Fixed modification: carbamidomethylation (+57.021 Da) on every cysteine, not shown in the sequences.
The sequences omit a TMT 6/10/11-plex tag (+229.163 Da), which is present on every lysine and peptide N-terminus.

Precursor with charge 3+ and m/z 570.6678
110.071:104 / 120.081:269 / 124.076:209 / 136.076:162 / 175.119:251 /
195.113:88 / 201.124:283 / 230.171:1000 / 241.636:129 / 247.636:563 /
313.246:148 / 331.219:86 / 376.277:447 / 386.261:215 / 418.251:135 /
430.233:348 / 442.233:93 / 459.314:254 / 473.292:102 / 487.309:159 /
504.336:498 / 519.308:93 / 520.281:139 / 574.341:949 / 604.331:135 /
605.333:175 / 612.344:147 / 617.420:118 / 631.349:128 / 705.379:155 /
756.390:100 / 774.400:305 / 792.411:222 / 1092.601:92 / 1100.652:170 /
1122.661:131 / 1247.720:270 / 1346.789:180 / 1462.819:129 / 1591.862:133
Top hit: TSWTSLSTIQK (99%)
PTMs: only the fixed ones
Calculated monoisotopic mass: 1708.9765 Da
Precursor mass error: +2.9 ppm
Matched intensity: 39%
Bonds covered: 8 of 10
From protein: Tudor and KH domain-containing protein (TDRKH, Q9Y2W6)
Measured neutral mass: 1708.982 Da
Explained peaks: y_1 = 376.277, y_2 = 504.336, y_3 = 617.420, b_1 = 331.219, b_2 = 418.251, b_3 = 604.331, b_4 = 705.379, b_5 = 792.411, y_2-NH3 = 487.309, b_5-H2O = 774.400, internal STIQ = 430.233, whole tag = 230.171

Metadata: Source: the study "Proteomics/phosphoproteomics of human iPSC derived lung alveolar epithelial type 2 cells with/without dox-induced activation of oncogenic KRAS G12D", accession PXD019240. Organism: Homo sapiens. Sample details: strain: iPSC line with NKX2-1 GFP and SFTPC tdTomato reporters; material: iPSC-derived alveolar epithelial type 2 cells; genotype: doxycycline-inducible KRAS G12D in AAVS1; extract: whole proteome; tmt mix: doxycycline vs vehicle. The peptides come from proteins digested with trypsin. The mass spectrometer used for acquisition was Q Exactive HF-X. Note that fragments of known charge are reported as if singly charged.